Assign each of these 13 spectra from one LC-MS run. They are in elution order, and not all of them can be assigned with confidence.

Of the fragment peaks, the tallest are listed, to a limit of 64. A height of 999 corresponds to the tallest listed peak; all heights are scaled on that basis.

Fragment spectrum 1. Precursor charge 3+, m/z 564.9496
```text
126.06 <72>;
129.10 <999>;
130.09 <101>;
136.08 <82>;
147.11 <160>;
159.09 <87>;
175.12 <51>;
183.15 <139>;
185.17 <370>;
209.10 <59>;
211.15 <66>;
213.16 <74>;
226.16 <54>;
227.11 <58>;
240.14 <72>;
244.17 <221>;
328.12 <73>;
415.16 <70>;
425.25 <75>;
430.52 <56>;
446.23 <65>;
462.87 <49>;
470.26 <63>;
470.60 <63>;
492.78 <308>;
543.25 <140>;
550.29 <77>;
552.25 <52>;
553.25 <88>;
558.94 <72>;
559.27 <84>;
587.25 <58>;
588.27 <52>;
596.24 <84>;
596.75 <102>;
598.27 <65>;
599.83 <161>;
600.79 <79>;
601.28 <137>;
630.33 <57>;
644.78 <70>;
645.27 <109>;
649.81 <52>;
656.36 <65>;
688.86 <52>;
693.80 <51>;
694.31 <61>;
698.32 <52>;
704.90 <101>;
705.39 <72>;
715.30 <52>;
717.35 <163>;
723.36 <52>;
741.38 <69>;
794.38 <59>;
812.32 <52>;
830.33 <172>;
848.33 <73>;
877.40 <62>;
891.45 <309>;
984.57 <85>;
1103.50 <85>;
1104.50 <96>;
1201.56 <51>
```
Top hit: MKPDDSKPPVYGAC(cam)K
Estimated confidence: very likely, 90%
Precursor mass error: +15.3 ppm
Share of listed intensity explained: 33%
Species: Homo sapiens
Termini: one end was not made by the enzyme
Annotation: 129.10 y1-18, 130.09 y1-17, 136.08 Imm-Y, 147.11 y1, 446.23 y8^2, 558.94 prec-18^3, 559.27 prec-17^3, 587.25 b5, 598.27 y5, 649.81 b12-17^2, 717.35 y13^2, 794.38 y7, 891.45 y8

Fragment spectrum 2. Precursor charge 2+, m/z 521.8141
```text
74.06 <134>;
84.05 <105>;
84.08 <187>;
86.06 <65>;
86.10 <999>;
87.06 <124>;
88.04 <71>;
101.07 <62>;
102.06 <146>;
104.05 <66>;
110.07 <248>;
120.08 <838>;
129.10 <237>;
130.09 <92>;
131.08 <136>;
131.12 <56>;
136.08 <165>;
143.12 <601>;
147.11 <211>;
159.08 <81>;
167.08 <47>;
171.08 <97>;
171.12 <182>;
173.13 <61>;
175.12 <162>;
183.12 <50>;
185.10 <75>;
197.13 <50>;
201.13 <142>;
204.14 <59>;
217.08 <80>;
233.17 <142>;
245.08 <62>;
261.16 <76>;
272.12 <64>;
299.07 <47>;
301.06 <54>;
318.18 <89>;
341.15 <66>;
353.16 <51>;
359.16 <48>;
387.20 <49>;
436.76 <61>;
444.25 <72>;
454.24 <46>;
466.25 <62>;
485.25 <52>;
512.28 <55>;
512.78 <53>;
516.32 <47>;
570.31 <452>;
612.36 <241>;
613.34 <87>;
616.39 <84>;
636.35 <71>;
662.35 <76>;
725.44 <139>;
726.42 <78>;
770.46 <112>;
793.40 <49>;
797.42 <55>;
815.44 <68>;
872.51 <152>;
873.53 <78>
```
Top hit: GIFLTNHIK
Estimated confidence: very likely, 95%
Precursor mass error: +15.8 ppm
Share of listed intensity explained: 56%
Species: Homo sapiens
Termini: one end was not made by the enzyme
Annotation: 74.06 Imm-T, 84.08 Imm-K-17, 86.10 Imm-L/I, 87.06 Imm-N, 110.07 Imm-H, 120.08 Imm-F, 129.10 y1-18, 130.09 y1-17, 143.12 a2, 147.11 y1, 171.12 b2, 233.17 int(IF-28), 261.16 int(IF), 318.18 b3, 436.76 y7^2, 466.25 int(LTNH), 612.36 y5, 725.44 y6, 872.51 y7

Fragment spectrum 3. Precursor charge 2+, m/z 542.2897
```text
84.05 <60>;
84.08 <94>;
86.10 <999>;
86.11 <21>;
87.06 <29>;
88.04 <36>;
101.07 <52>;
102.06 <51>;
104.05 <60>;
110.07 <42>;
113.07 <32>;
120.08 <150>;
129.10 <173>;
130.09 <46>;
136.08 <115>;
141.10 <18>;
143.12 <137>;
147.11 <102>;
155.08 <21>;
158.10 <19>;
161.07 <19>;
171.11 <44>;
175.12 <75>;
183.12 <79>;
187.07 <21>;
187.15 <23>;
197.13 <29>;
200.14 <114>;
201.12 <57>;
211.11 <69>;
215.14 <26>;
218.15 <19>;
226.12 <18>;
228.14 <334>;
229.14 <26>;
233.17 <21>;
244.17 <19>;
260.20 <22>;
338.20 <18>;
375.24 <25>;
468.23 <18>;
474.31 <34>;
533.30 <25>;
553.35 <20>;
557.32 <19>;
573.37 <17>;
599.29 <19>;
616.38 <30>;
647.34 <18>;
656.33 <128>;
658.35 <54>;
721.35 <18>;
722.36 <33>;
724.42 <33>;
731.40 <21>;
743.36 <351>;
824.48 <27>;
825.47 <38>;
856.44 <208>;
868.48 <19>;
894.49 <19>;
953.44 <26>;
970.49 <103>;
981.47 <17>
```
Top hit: INISGNFYR
Estimated confidence: near certain, 99%
Precursor mass error: +12.9 ppm
Share of listed intensity explained: 62%
Species: Homo sapiens
Termini: one end was not made by the enzyme
Annotation: 86.10 Imm-L/I, 87.06 Imm-N, 120.08 Imm-F, 136.08 Imm-Y, 158.10 y1-17, 175.12 y1, 183.12 int(IS-18), 200.14 a2, 201.12 int(IS), 211.11 b2-17, 228.14 b2, 468.23 y3-17, 656.33 y5, 743.36 y6, 856.44 y7, 970.49 y8

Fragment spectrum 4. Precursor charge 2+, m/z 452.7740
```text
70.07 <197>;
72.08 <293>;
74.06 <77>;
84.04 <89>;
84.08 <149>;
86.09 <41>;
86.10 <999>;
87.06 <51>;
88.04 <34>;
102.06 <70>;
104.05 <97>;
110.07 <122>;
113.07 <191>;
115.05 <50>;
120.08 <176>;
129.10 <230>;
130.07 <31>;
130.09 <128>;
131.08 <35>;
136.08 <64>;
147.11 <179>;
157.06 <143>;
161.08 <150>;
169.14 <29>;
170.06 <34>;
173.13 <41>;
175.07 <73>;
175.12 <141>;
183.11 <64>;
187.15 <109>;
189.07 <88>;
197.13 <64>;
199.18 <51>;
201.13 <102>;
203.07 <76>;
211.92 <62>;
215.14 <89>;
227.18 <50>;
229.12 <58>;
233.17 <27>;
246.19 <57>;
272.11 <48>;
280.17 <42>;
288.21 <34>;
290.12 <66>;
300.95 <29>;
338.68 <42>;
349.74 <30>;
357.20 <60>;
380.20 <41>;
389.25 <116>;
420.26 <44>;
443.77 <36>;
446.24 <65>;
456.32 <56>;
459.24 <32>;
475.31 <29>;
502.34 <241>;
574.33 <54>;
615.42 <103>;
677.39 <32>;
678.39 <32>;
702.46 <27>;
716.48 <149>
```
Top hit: GMTLLTIR
Estimated confidence: near certain, 99%
Precursor mass error: +13.6 ppm
Share of listed intensity explained: 38%
Species: Homo sapiens
Termini: one end was not made by the enzyme
Annotation: 74.06 Imm-T, 86.10 Imm-L/I, 104.05 Imm-M, 161.08 a2, 175.12 y1, 189.07 b2, 272.11 b3-18, 288.21 y2, 290.12 b3, 349.74 y6-18^2, 389.25 y3, 443.77 prec-18^2, 502.34 y4, 615.42 y5, 716.48 y6

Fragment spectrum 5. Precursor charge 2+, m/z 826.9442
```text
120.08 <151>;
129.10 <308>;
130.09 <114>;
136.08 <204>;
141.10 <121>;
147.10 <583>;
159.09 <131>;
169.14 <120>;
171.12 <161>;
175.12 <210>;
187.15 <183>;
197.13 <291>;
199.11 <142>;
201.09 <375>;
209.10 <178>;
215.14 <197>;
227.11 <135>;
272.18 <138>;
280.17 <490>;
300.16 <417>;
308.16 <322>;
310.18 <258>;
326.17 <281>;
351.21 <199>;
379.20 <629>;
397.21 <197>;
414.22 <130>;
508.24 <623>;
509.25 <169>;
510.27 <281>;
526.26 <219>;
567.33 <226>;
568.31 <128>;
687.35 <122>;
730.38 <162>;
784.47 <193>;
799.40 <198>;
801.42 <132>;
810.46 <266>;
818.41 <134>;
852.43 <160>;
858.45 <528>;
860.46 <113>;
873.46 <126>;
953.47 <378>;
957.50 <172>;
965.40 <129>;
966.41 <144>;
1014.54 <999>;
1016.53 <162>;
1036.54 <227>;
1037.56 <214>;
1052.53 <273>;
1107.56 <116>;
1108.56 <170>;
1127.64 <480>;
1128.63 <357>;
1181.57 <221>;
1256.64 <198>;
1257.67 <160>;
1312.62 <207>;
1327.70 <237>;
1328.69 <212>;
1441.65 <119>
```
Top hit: EPVAEIGVGAYGTVYK
Estimated confidence: near certain, 99%
Precursor mass error: +17.0 ppm
Share of listed intensity explained: 44%
Species: Homo sapiens
Termini: one end was not made by the enzyme
Annotation: 129.10 y1-18, 130.09 y1-17, 136.08 Imm-Y, 199.11 a2, 209.10 b2-18, 227.11 b2, 308.16 b3-18, 310.18 y2, 326.17 b3, 379.20 b4-18, 397.21 b4, 508.24 b5-18, 526.26 b5, 567.33 y5, 730.38 y6, 801.42 y7, 818.41 prec-17^2, 858.45 y8, 957.50 y9, 1014.54 y10, 1127.64 y11, 1256.64 y12, 1327.70 y13

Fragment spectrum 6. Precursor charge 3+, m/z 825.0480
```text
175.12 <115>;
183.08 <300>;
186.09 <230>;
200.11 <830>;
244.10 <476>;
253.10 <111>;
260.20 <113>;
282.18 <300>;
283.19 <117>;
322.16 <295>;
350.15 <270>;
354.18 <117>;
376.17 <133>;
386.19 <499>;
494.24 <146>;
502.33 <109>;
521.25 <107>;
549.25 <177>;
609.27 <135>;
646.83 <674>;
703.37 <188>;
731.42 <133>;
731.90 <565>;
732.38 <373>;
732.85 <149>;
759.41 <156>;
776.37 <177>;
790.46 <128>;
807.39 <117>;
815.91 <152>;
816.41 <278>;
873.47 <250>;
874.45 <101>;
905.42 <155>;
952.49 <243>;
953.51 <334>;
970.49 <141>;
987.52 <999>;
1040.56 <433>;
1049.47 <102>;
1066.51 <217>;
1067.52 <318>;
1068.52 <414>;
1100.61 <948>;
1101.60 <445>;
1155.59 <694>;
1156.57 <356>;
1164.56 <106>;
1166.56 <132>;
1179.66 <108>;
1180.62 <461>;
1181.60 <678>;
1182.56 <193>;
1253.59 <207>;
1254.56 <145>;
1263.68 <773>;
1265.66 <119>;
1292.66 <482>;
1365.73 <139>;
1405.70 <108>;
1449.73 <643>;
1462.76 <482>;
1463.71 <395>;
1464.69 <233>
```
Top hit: MPFSTAC(cam)NTPLSNFESHQNYK
Estimated confidence: toss-up, 60%
Annotation: 376.17 b3, 776.37 y6, 905.42 y7, 1049.47 y18^2, 1463.71 y12

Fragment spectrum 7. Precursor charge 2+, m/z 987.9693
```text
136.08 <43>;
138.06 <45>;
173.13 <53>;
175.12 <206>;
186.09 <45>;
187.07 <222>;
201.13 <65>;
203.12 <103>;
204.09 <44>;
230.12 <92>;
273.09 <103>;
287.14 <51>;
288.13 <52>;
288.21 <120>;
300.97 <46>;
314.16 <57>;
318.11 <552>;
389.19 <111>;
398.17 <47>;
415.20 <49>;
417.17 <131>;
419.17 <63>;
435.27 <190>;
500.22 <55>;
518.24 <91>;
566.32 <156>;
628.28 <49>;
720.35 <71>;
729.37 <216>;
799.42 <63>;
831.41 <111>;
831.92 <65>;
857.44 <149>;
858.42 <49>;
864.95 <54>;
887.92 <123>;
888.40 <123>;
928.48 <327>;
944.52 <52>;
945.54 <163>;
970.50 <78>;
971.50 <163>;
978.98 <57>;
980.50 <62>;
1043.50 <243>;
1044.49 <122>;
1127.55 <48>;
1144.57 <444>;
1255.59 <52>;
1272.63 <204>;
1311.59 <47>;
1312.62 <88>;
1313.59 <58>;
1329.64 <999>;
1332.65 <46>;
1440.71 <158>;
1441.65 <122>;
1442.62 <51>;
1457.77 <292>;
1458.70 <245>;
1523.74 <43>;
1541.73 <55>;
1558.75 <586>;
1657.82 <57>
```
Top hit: GEMVTQGQTDAQYMFLR
Estimated confidence: near certain, 99%
Precursor mass error: +13.4 ppm
Share of listed intensity explained: 62%
Species: Homo sapiens
Termini: one end was not made by the enzyme
Annotation: 136.08 Imm-Y, 173.13 int(VT-28), 175.12 y1, 186.09 int(QG), 187.07 b2, 201.13 int(VT), 287.14 int(TQG), 288.21 y2, 318.11 b3, 415.20 int(TQGQ), 435.27 y3, 500.22 b5-18, 518.24 b5, 566.32 y4, 628.28 b6-18, 720.35 y12-18^2, 729.37 y5, 857.44 y6, 928.48 y7, 1043.50 y8, 1144.57 y9, 1255.59 y10-17, 1272.63 y10, 1312.62 y11-17, 1329.64 y11, 1541.73 y13-17, 1558.75 y13, 1657.82 y14

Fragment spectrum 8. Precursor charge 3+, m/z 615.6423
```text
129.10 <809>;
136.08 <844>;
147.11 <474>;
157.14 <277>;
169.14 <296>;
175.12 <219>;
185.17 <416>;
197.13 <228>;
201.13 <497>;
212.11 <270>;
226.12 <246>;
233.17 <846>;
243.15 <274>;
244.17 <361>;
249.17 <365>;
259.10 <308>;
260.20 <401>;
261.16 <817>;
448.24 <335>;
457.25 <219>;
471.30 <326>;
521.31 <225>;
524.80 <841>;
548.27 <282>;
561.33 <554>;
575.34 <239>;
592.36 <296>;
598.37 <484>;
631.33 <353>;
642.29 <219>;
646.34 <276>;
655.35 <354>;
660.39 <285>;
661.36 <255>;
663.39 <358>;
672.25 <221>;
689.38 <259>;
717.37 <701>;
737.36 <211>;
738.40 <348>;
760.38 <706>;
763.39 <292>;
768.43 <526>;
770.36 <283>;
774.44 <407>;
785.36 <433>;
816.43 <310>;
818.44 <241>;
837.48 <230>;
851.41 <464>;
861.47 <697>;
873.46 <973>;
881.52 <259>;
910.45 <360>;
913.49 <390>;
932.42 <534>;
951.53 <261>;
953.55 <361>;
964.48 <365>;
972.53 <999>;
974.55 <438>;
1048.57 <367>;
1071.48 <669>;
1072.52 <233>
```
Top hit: C(cam)NHPYLFPVAAMEAPK
Estimated confidence: near certain, 99%
Precursor mass error: +16.3 ppm
Share of listed intensity explained: 22%
Species: Homo sapiens
Termini: one end was not made by the enzyme
Annotation: 129.10 y1-18, 136.08 Imm-Y, 147.11 y1, 244.17 y2, 448.24 y9-18^2, 457.25 y9^2, 646.34 y6, 672.25 b5, 717.37 y7, 785.36 b6, 816.43 y8, 913.49 y9, 932.42 b7

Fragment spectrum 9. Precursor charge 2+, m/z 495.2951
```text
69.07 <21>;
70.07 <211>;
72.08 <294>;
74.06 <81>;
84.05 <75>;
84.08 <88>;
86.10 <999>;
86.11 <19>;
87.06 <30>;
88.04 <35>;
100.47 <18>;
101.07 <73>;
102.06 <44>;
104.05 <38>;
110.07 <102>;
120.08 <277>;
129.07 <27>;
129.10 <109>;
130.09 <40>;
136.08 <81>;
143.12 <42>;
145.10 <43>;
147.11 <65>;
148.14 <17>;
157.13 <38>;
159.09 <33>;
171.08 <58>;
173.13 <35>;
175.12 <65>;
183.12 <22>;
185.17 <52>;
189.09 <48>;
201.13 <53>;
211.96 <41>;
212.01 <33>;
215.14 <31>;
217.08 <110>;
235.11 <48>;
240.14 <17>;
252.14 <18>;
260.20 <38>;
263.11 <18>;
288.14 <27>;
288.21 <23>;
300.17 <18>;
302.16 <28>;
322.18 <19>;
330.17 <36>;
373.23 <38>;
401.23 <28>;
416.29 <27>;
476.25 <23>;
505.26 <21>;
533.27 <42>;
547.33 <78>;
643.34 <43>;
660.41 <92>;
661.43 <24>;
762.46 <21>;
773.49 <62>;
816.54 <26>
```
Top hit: TDILMGVLK
Estimated confidence: near certain, 99%
Precursor mass error: +13.1 ppm
Share of listed intensity explained: 53%
Species: Homo sapiens
Termini: one end was not made by the enzyme
Annotation: 72.08 Imm-V, 74.06 a1, 84.08 Imm-K-17, 86.10 Imm-L/I, 88.04 Imm-D, 104.05 Imm-M, 129.10 y1-18, 130.09 y1-17, 147.11 y1, 189.09 a2, 217.08 b2, 260.20 y2, 330.17 b3, 416.29 y4, 547.33 y5, 660.41 y6, 773.49 y7

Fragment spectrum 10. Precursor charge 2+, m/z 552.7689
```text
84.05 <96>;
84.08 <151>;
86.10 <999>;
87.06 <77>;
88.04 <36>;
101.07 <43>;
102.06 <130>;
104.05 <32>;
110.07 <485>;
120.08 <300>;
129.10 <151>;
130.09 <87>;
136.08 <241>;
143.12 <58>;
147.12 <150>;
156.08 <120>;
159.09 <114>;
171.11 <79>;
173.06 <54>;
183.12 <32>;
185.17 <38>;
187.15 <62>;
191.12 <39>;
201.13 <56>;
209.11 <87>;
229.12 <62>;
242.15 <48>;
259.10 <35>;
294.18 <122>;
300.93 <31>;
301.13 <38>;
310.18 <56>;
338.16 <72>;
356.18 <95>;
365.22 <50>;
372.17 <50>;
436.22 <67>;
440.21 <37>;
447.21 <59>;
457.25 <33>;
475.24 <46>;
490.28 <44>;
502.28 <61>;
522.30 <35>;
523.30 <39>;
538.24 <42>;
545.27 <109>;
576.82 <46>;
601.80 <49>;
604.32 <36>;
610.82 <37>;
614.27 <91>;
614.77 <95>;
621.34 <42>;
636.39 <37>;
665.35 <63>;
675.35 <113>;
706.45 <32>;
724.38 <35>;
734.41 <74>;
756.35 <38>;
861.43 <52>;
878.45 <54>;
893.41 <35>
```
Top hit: GDAWAFFYK
Estimated confidence: very likely, 90%
Precursor mass error: +14.1 ppm
Share of listed intensity explained: 27%
Species: Homo sapiens
Termini: one end was not made by the enzyme
Annotation: 84.08 Imm-K-17, 88.04 Imm-D, 120.08 Imm-F, 129.10 y1-18, 130.09 y1-17, 136.08 Imm-Y, 147.12 y1, 159.09 Imm-W, 173.06 b2, 310.18 y2, 440.21 y3-17, 457.25 y3, 604.32 y4, 675.35 y5, 861.43 y6

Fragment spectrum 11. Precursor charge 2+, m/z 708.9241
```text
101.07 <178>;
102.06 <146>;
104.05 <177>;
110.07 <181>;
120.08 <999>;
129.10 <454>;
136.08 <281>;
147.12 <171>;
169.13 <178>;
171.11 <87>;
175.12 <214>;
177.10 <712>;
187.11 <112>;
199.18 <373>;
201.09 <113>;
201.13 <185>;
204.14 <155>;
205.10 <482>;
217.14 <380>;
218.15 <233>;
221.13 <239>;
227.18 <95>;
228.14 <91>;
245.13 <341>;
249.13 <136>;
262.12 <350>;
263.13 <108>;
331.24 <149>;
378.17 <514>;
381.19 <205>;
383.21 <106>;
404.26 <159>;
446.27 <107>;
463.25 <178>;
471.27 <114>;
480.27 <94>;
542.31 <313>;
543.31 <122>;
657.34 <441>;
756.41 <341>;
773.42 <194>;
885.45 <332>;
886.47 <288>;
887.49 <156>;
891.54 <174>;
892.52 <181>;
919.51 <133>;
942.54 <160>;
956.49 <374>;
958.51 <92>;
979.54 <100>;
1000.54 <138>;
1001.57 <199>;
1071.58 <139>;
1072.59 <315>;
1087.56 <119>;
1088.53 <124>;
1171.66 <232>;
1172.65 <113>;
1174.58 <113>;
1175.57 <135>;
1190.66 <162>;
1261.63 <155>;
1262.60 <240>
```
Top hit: LINNAFQLVSIGK
Estimated confidence: toss-up, 60%
Annotation: 101.07 Imm-Q, 120.08 Imm-F, 129.10 y1-18, 147.12 y1, 187.11 y2-17, 199.18 a2, 204.14 y2, 227.18 b2, 891.54 y8, 1172.65 y11-18, 1190.66 y11

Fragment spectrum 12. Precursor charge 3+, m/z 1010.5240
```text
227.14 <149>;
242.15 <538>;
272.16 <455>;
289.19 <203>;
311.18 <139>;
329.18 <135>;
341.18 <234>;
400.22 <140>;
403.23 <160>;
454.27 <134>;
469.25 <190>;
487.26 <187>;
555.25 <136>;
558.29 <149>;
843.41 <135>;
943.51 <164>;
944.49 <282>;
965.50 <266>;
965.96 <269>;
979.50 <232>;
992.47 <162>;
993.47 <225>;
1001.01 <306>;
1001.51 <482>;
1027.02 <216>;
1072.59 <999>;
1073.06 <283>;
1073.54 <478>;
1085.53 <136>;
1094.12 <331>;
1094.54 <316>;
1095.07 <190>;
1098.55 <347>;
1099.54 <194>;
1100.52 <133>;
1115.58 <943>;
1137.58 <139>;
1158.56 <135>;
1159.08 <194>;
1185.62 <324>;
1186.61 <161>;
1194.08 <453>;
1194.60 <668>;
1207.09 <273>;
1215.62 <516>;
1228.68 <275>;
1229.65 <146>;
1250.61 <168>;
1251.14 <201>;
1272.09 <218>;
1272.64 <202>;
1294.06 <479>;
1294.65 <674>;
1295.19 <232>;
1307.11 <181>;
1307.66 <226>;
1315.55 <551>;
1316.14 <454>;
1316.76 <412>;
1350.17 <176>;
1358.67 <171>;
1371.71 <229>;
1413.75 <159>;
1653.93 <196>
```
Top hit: SALQSINEWAAQTTDGKLPEVTK(carb)DVER
Estimated confidence: long shot, 30%
Annotation: 272.16 b3, 329.18 int(LQS), 400.22 b4, 403.23 y3, 469.25 b5-18, 487.26 b5, 558.29 y9^2, 843.41 b8, 965.50 y17^2, 1001.01 y18^2, 1001.51 y8-17, 1085.53 y19-17^2, 1098.55 y9-17, 1100.52 b10, 1115.58 y9, 1158.56 y20^2, 1207.09 y21-17^2, 1215.62 y21^2, 1228.68 y10, 1413.75 y12

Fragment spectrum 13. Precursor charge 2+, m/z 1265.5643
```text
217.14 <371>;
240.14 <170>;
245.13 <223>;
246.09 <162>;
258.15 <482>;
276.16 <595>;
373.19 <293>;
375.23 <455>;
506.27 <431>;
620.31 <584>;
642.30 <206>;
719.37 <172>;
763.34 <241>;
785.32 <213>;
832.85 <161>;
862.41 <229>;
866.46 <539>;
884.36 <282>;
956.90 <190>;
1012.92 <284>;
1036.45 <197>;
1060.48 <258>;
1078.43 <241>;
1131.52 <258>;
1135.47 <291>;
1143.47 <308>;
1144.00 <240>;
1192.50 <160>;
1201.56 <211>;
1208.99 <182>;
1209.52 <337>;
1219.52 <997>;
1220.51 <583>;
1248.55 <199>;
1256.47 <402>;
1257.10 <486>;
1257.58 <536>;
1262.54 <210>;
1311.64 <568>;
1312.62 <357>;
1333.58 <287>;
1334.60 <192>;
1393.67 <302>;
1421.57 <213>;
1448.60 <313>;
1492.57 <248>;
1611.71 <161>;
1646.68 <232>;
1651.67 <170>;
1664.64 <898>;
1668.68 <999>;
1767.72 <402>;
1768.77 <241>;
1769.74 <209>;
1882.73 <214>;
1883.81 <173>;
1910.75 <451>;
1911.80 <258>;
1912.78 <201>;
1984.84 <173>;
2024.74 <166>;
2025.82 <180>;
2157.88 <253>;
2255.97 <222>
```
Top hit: IMQSSSEVGYDAMAGDFVNMVEK, carrying a sodium ion in place of a proton (+21.982 Da) at an undetermined site
Estimated confidence: very likely, 90%
Species: Homo sapiens
Annotation: 217.14 a2, 245.13 b2, 246.09 int(NM), 258.15 y2-18, 276.16 y2, 373.19 b3, 375.23 y3, 506.27 y4, 620.31 y5, 719.37 y6, 763.34 b7, 862.41 b8, 866.46 y7, 1060.48 y9, 1131.52 y10, 1143.47 y21^2, 1208.99 y22^2, 1262.54 y11, 1333.58 y12, 1448.60 y13, 1611.71 y14, 1651.67 y15-17, 1664.64 b16, 1668.68 y15, 2157.88 y20

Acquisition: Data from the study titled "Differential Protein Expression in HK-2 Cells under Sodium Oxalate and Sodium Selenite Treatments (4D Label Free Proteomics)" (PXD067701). Organism: Homo sapiens. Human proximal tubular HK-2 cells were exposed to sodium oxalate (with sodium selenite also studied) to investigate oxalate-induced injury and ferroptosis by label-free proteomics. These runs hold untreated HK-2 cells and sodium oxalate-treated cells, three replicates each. Recorded for this sample: strain: HK-2; material: cells. Proteins were proteolysed with trypsin. Spectra from Q Exactive, fragmentation method HCD.